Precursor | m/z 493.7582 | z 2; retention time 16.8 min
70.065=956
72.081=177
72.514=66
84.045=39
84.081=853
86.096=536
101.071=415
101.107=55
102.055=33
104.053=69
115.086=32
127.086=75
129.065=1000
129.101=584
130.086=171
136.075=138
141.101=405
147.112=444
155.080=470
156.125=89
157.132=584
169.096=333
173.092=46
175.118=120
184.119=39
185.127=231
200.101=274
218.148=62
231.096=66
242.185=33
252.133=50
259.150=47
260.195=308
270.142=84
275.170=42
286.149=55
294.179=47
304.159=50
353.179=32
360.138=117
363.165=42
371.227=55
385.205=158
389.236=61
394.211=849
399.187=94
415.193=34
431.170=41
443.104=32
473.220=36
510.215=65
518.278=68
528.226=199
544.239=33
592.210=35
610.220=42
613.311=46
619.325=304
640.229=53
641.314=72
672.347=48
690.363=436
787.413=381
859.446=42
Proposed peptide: GAAPATEELK (0.99)
Modified residues: none
Formula: C42H71N11O16
Calculated monoisotopic mass: 985.5080 Da
Mass error: -6.3 ppm
Matched intensity: 80%
Cleavages seen: 8 of 9
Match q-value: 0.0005
Taxon: Nitrospira moscoviensis
Observed mass: 985.502 Da
Order taken from the database: G1-A2
Labelled peaks:
- 70.065: immonium P
- 84.045: immonium E-18
- 84.081: immonium K-17
- 86.096: immonium L/I
- 101.071: a2
- 101.107: immonium K
- 102.055: immonium E
- 129.065: b2
- 129.101: y1-18
- 130.086: y1-17
- 141.101: int(AP-28)
- 147.112: y1
- 155.080: int(AT-18)
- 169.096: int(AP)
- 173.092: int(AT)
- 200.101: b3
- 231.096: int(TE)
- 242.185: y2-18
- 252.133: int(PAT-18)
- 260.195: y2
- 270.142: int(PAT)
- 360.138: int(TEE)
- 371.227: y3-18
- 385.205: y7-18^2
- 389.236: y3
- 394.211: y7^2
- 399.187: int(PATE)
- 473.220: int(TEEL)
- 518.278: y4
- 528.226: int(PATEE)
- 619.325: y5
- 672.347: y6-18
- 690.363: y6
- 787.413: y7

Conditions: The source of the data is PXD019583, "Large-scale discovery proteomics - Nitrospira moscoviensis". The biological source of the sample is Nitrospira moscoviensis. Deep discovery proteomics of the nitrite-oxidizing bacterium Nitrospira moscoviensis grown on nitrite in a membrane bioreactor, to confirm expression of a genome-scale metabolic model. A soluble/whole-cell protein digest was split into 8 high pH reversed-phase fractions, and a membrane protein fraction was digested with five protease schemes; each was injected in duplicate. Conditions of this sample: run type: fraction series; strain: M-1; genome: NZ_CP011801.1; material: cells; medium: NOB mineral salts medium with nitrite; setting: membrane bioreactor, steady state; extract: soluble protein fraction, high pH reversed-phase fractionated; fraction: high pH fraction 1. The enzyme used for digestion was trypsin. Acquisition was done on Q Exactive.